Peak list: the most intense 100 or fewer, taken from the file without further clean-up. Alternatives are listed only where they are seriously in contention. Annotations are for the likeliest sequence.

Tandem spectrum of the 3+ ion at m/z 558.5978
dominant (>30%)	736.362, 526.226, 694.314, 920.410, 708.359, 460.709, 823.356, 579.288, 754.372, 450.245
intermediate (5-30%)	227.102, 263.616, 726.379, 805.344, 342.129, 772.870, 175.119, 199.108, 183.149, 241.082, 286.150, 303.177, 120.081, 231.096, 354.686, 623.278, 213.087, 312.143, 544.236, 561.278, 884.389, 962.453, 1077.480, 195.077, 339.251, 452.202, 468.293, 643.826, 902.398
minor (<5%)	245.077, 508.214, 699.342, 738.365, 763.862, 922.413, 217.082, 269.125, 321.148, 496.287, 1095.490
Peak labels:
175.119  y1 +R
303.177  y2 +Q
450.245  y3 +F
579.288  y4 +E
694.314  y5 +N[+0.9840]
823.356  y6 +E
920.410  y7 +P
460.709  y7 2+
643.826  y10 2+ +RPL
772.870  y12 2+ +EE
544.236  b4
321.148  b5 2+ +P
754.372  b6 +L
1095.490  b9 +PEN[+0.9840]
286.150  y2-NH3
561.278  y4-H2O
805.344  y6-H2O
902.398  y7-H2O
699.342  y11-H2O 2+
763.862  y12-H2O 2+
241.082  b2-H2O
526.226  b4-H2O
263.616  b4-H2O 2+
623.278  b5-H2O
312.143  b5-H2O 2+
736.362  b6-H2O
962.453  b8-H2O
1077.480  b9-H2O
231.096  a2
726.379  a6
199.108  int(PE-CO)
217.082  int(EN[+0.9840]-CO)
227.102  int(PE)
245.077  int(EN[+0.9840])
342.129  int(PEN[+0.9840])
496.287  int(ERPL)
120.081  immonium F
What it could be:
1. EEERPLPEN[+0.9840]EFQR	very strong
Molecular formula: C71H108N20O27; Monoisotopic mass: 1672.7693 Da; Precursor mass error: +1.4 ppm; Bonds covered: 11 of 12; Residues the ladder does not order: none

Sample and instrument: The sample analysed here came from Mus musculus. Conditions of this sample: material: brain. The protease here was trypsin. Spectrometer: Q Exactive.